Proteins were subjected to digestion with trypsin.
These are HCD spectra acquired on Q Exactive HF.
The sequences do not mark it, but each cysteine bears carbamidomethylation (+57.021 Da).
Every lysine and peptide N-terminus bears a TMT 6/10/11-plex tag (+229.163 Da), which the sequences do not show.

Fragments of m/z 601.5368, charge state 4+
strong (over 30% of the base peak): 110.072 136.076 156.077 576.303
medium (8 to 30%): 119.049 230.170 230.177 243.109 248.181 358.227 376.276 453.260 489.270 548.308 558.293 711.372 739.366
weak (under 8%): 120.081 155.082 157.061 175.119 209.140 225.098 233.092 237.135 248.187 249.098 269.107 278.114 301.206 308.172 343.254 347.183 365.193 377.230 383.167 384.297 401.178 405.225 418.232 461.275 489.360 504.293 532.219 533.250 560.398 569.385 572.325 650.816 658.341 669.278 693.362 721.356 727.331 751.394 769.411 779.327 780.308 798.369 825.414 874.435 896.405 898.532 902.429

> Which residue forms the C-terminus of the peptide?
Histidine, written H.

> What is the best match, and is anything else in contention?
* AGMSYYNSPGLHVQHMGTSH	99%

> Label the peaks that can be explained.
imm. H (110.072) | imm. Y (136.076) | internal PG (155.082) | y1 (156.077) | internal HV-CO (209.140) | y2-H2O (225.098) | cleaved tag (230.170) | internal HV (237.135) | y2 (243.109) | internal HM (269.107) | internal YN (278.114) | b1 (301.206) | internal GLH (308.172) | b2 (358.227) | internal HVQ (365.193) | y4-H2O (383.167) | y4 (401.178) | internal PGLH (405.225) | a3 (461.275) | b3 (489.270) | internal PGLHV (504.293) | y5 (532.219) | a4 (548.308) | b4-H2O (558.293) | b4 (576.303) | y12++ (650.816) | y6 (669.278) | a5 (711.372) | b5-H2O (721.356) | b5 (739.366) | y7-H2O (779.327) | y7-NH3 (780.308) | a6 (874.435) | y8 (896.405) | b6 (902.429)